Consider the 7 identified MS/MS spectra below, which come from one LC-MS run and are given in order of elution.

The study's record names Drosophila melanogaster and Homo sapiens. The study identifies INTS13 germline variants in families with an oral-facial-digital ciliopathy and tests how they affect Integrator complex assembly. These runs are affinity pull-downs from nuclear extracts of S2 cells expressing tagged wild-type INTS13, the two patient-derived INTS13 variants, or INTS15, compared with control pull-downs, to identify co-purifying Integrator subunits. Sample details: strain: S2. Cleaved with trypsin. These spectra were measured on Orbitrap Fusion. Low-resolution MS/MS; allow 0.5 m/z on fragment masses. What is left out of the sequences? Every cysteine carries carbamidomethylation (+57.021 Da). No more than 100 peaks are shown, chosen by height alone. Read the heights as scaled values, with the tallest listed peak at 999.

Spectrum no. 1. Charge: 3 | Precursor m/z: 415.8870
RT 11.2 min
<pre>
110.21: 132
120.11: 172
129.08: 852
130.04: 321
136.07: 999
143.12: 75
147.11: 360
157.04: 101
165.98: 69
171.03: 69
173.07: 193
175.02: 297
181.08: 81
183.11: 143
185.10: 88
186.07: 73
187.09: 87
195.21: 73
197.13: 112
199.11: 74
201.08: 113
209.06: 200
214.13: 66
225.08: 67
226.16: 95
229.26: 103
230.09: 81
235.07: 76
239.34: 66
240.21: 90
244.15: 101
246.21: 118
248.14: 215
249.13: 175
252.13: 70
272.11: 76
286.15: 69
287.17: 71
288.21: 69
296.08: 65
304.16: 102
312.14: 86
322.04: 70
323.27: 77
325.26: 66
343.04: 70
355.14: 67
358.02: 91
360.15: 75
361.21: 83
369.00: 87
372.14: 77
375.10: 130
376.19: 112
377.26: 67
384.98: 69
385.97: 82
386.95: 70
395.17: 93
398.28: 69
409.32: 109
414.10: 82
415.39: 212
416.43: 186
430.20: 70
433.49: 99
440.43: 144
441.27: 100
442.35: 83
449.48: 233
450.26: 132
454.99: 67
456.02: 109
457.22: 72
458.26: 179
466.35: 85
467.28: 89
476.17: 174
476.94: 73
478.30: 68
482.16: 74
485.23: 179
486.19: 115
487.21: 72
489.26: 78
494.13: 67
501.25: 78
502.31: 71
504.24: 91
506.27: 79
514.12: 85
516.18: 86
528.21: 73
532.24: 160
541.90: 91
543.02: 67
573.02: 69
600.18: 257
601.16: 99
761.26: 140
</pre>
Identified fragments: 147.11 y1+; 248.14 y2+; 361.21 y3+; 458.26 y4+; 541.90 y10++; 129.08 y1-H2O+; 485.23 b4+ or y9++; 136.07 imm Y
Match: YLAHSSEPITK (99%)
PTMs: none; Bond coverage: 5 of 10; From protein: Brahma associated protein 155 kDa (mor, Q9VF03)

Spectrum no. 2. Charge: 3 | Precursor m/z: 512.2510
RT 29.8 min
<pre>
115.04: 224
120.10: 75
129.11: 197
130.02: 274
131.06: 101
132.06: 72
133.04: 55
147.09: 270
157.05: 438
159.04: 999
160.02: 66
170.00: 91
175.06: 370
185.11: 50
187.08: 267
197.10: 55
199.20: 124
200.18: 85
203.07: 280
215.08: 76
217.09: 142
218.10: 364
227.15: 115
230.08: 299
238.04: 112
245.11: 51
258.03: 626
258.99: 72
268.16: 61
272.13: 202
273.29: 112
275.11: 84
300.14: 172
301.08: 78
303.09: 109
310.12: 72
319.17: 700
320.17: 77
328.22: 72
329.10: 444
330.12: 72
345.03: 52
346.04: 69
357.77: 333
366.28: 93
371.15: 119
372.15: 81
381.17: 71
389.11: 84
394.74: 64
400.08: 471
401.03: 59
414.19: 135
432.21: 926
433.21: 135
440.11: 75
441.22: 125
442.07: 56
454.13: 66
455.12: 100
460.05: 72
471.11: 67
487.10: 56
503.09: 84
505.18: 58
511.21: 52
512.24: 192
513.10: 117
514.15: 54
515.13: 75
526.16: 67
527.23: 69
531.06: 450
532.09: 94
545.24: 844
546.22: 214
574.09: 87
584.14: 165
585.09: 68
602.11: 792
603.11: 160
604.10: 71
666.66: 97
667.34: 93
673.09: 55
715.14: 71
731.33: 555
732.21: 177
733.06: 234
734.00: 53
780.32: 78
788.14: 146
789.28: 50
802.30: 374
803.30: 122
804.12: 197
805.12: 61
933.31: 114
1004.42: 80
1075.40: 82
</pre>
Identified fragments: 147.09 y1+; 218.10 y2+; 319.17 y3+; 432.21 y4+; 545.24 y5+; 731.33 y6+; 366.28 y6++; 802.30 y7+; 933.31 y8+; 1004.42 y9+; 1075.40 y10+; 666.66 y12++; 203.07 b2+; 300.14 b3+; 460.05 b4+; 531.06 b5+; 602.11 b6+; 733.06 b7+; 804.12 b8+; 130.02 y1-NH3+; 414.19 y4-H2O+; 527.23 y5-H2O+; 584.14 b6-H2O+; 175.06 a2+; 272.13 a3+; 574.09 a6+; 503.09 y9++ or a5+; 159.04 imm W; 433.21 y4+ M+1; 532.09 b5+ M+1; 546.22 y5+ M+1; 585.09 b6-H2O+ M+1; 603.11 b6+ M+1; 732.21 y6+ M+1; 734.00 b7+ M+1; 803.30 y7+ M+1; 805.12 b8+ M+1
Match: SDPCAAMAWIITAK (99%)
PTMs: only the fixed ones; Bond coverage: 12 of 13; From protein: Integrator complex subunit 10 (IntS10, Q9VZM7)

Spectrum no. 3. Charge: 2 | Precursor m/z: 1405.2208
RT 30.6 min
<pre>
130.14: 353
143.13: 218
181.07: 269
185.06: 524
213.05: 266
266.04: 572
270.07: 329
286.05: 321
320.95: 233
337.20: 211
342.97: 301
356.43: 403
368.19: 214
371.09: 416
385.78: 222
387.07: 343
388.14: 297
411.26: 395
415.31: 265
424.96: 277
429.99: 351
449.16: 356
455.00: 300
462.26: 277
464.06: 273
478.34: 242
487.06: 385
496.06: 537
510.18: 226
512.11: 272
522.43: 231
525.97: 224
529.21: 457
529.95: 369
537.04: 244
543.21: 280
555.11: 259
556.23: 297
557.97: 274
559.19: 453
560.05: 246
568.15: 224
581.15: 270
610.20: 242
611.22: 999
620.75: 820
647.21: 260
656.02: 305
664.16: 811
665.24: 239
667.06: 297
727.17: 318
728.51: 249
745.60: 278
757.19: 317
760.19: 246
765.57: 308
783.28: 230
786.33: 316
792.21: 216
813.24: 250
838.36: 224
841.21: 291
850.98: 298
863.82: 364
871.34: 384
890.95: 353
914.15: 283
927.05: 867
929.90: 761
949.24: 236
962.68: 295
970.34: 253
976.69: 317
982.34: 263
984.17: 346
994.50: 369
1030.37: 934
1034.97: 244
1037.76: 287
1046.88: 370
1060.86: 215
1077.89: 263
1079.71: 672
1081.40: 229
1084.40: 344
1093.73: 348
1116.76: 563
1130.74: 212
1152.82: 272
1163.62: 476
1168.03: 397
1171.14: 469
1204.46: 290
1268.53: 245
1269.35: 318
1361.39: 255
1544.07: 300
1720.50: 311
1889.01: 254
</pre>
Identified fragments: 449.16 y5+; 664.16 y7+; 792.21 y8+; 371.09 b3+; 543.21 b5+; 647.21 y7-NH3+; 1204.46 y12-NH3+; 342.97 a3+; 665.24 y7+ M+1
Match: IQETALPTLLADPPQNMIAQSQSGTGK (90%)
PTMs: none; Bond coverage: 5 of 26; From protein: DEAD-box helicase Dbp80 (Dbp80, O61305)

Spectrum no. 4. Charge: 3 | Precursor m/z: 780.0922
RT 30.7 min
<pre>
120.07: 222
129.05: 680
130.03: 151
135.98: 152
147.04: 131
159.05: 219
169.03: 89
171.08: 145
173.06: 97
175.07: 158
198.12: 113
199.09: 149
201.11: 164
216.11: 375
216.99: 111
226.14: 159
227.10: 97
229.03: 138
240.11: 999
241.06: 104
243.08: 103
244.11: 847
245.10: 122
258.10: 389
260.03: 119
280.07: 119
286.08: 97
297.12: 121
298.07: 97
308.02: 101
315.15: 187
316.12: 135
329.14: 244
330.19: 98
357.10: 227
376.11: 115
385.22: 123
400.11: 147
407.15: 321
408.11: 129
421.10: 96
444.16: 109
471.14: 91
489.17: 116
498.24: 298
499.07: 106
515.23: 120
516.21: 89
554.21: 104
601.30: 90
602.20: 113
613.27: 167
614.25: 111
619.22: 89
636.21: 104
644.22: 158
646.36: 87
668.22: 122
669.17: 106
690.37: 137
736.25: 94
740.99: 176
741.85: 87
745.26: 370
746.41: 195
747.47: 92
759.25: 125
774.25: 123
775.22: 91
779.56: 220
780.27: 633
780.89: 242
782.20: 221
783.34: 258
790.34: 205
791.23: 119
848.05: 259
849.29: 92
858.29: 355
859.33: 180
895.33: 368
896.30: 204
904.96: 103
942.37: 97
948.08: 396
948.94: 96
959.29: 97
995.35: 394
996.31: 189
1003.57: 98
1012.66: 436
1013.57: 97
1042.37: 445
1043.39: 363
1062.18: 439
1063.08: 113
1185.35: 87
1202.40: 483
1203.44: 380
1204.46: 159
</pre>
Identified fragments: 175.07 y1+; 515.23 y4+; 258.10 y4++; 745.26 y6+; 858.29 y7+; 995.35 y8+; 690.37 y12++; 790.34 y14++; 948.08 y17++; 1012.66 y18++; 1062.18 y19++; 216.11 b2+; 315.15 b3+; 444.16 b4+; 759.25 b7+; 959.29 b9+; 740.99 b14++; 297.12 b3-H2O+; 942.37 b9-NH3+; 644.22 y5+ or b6+; 848.05 y15++ or b16++; 774.25 precursor-H2O+++; 746.41 y6+ M+1; 859.33 y7+ M+1; 996.31 y8+ M+1
Match: SKVESLDSLGDLVHLTELNIR (99%)
PTMs: none; Bond coverage: 10 of 20; From protein: LD23158p (Dmel\CG2247, Q9VYW5)

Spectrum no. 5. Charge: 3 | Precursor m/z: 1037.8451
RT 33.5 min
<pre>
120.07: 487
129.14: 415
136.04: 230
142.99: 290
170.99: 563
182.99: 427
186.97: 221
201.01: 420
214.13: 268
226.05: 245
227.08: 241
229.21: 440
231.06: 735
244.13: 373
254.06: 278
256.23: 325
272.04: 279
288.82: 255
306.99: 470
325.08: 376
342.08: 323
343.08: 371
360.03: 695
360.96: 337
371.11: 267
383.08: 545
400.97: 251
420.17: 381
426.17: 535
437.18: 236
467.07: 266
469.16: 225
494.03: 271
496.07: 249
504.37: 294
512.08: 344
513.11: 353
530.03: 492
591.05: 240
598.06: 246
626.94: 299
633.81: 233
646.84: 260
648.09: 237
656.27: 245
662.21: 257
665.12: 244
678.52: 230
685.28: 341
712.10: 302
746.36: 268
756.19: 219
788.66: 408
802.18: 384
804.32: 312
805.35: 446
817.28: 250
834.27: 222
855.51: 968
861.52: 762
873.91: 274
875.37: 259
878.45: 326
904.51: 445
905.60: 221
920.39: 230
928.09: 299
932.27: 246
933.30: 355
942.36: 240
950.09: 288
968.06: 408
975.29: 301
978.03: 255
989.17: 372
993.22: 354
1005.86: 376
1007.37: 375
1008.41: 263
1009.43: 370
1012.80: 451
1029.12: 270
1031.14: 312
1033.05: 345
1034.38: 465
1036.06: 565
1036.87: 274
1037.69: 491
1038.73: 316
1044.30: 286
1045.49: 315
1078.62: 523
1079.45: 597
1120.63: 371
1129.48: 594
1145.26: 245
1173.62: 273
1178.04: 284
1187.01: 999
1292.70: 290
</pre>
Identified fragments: 306.99 y2+; 420.17 y3+; 804.32 y7+; 932.27 y8+; 1045.49 y9+; 1007.37 y17++; 1079.45 y19++; 1129.48 y20++; 1187.01 y21++; 861.52 y23+++; 904.51 y24+++; 170.99 b2+; 272.04 b3+; 400.97 b4+; 530.03 b5+; 1034.38 b19++; 254.06 b3-H2O+; 142.99 a2+; 244.13 a3+; 120.07 imm F
Match: AVTEEPINTSGDTDNFFEVLKDGVILCK (99%)
PTMs: only the fixed ones; Bond coverage: 13 of 27; From protein: Transgelin (Chd64, Q9VZI1)

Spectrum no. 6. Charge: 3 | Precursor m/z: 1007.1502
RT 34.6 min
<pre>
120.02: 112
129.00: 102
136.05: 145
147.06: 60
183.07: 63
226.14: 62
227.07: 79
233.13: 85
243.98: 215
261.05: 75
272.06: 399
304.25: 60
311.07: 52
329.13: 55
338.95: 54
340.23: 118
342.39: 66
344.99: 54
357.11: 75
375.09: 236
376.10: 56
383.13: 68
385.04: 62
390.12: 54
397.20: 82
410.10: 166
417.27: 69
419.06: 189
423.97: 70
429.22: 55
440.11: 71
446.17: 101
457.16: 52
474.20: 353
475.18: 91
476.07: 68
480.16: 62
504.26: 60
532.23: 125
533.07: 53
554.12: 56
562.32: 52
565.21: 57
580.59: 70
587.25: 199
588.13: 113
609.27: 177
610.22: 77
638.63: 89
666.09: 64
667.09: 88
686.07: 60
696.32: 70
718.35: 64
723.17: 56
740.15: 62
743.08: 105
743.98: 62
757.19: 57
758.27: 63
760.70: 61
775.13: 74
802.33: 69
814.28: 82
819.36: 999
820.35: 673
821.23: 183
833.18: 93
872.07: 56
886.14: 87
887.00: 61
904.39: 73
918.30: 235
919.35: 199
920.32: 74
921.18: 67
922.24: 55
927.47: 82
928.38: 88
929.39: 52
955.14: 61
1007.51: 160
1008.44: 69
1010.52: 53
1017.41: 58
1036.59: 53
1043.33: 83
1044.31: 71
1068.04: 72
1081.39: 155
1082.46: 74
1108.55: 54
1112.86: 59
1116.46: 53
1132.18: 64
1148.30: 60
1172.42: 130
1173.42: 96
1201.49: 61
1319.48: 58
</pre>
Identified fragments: 446.17 y4+; 609.27 y5+; 819.36 y7+; 918.30 y8+; 1081.39 y9+; 243.98 b2+; 357.11 b3+; 272.06 b5++; 758.27 b7+; 802.33 y7-NH3+; 329.13 a3+; 410.10 b4-H2O+ or y7++; 928.38 y16-NH3++ or y16-H2O++; 136.05 imm Y; 610.22 y5+ M+1; 820.35 y7+ M+1; 1082.46 y9+ M+1
Match: ENLANDTYLLSQMDSDQYVPIYTVAR (90%)
PTMs: none; Bond coverage: 9 of 25; From protein: La-related protein Larp4B (Larp4B, Q9I7T7)

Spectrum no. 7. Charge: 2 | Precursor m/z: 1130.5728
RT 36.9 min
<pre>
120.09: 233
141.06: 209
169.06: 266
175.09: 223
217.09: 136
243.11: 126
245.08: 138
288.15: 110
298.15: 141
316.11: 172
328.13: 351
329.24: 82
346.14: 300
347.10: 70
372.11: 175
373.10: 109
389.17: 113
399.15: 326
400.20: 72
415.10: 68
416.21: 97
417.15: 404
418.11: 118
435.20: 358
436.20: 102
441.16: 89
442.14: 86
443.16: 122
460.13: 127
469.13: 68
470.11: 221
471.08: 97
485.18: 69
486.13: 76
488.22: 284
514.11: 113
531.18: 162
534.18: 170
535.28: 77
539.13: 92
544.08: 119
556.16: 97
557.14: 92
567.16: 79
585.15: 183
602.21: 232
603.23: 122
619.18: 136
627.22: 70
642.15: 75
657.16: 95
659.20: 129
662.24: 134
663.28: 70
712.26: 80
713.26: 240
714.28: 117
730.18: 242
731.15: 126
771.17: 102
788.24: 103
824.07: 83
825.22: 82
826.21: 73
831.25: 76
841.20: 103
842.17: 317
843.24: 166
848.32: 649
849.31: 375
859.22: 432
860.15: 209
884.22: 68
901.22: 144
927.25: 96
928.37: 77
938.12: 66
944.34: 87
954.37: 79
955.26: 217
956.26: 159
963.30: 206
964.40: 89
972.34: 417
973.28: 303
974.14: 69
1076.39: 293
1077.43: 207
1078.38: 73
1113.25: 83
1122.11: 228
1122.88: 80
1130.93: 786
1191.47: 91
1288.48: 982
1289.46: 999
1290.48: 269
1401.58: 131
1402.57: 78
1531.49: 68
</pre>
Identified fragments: 175.09 y1+; 435.20 y3+; 534.18 y4+; 662.24 y5+; 848.32 y6+; 963.30 y7+; 1076.39 y8+; 1191.47 y9+; 1288.48 y10+; 1401.58 y11+; 169.06 b2+; 316.11 b3+; 417.15 b4+; 488.22 b5+; 602.21 b6+; 730.18 b7+; 859.22 b8+; 972.34 b9+; 298.15 b3-H2O+; 399.15 b4-H2O+; 470.11 b5-H2O+; 585.15 b6-NH3+; 712.26 b7-H2O+; 713.26 b7-NH3+; 841.20 b8-H2O+; 842.17 b8-NH3+; 954.37 b9-H2O+; 955.26 b9-NH3+; 141.06 a2+; 389.17 a4+; 460.13 a5+; 288.15 y2+ or a3+; 120.09 imm F; 400.20 b4-H2O+ M+1; 418.11 b4+ M+1; 436.20 y3+ M+1; 535.28 y4+ M+1; 603.23 b6+ M+1; 663.28 y5+ M+1; 714.28 b7-NH3+ M+1; 731.15 b7+ M+1; 843.24 b8-NH3+ M+1; 849.31 y6+ M+1; 860.15 b8+ M+1; 956.26 b9-NH3+ M+1; 964.40 y7+ M+1; 973.28 b9+ M+1; 1077.43 y8+ M+1; 1289.46 y10+ M+1; 1402.57 y11+ M+1
Match: APFTANQEIPDLDWQVFLR (99%)
PTMs: none; Bond coverage: 16 of 18; From protein: Replication factor C subunit 3 (RfC38, Q7KLW6)